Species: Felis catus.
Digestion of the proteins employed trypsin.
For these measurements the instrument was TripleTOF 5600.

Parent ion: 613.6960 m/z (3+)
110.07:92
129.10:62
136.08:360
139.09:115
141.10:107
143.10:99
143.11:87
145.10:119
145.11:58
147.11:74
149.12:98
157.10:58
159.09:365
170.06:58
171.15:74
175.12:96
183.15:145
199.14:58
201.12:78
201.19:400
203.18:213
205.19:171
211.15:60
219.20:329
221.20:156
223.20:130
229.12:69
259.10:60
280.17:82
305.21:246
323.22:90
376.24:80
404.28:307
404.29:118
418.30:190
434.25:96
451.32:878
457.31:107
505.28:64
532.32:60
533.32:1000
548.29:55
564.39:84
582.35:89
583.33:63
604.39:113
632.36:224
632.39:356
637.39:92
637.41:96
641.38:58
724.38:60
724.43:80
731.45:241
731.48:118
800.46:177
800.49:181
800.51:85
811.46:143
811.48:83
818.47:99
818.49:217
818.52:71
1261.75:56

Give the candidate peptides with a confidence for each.
1. [+304.2054]-VEVVSPLSSWK[+304.2054]	99%

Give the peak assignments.
y1 +K[+304.2054] 451.32 | y2 +W 637.39 | y3 +S 724.43 | y4 +S 811.46 | b1 +[+304.2054]-V 404.28 | b2 +E 533.32 | b3 +V 632.39 | b4 +V 731.45 | b5 +S 818.49 | a3 604.39 | imm W 159.09 | tag ion 305.21